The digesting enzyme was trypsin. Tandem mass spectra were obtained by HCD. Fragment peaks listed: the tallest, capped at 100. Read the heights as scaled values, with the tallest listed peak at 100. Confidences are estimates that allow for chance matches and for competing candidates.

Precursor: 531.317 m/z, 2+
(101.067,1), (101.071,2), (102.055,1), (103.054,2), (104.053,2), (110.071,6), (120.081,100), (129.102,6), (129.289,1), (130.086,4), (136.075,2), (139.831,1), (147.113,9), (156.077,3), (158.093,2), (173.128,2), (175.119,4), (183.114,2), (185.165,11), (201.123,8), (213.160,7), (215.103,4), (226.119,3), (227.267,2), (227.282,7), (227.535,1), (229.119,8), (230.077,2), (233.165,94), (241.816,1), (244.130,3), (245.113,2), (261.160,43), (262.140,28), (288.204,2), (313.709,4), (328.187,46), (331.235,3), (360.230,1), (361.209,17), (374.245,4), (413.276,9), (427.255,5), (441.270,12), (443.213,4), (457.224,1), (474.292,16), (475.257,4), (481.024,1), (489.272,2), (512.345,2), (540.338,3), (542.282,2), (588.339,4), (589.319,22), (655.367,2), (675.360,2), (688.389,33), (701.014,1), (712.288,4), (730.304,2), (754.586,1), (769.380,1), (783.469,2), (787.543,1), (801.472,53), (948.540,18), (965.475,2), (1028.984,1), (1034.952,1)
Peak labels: {"imm F": 120.08, "y1-H2O": 129.10, "y1-NH3": 130.09, "y1": 147.11, "internal LV-CO": 185.17, "internal DL-CO": 201.12, "internal LV": 213.16, "internal VD": 215.10, "internal DL": 229.12, "a2": 233.17, "y2-H2O": 244.13, "y2-NH3": 245.11, "b2": 261.16, "y2": 262.14, "internal LVD": 328.19, "internal FLV": 360.23, "y3": 361.21, "b3": 374.25, "internal VDLV": 427.26, "internal LVDL": 441.27, "internal DLVD": 443.21, "y4": 474.29, "internal FLVD": 475.26, "b5": 588.34, "y5": 589.32, "y6": 688.39, "y7-H2O": 783.47, "y7": 801.47, "y8": 948.54}
Candidate: LFLVDLVDK [confident, 99%]
Modifications: none
Chemical formula: C51H84N10O14
Calculated mass: 1060.6168 Da
Cleavages seen: 8 of 8
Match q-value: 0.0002
Precursor neutral mass: 1060.619 Da
Peptide ends: one end was not made by the enzyme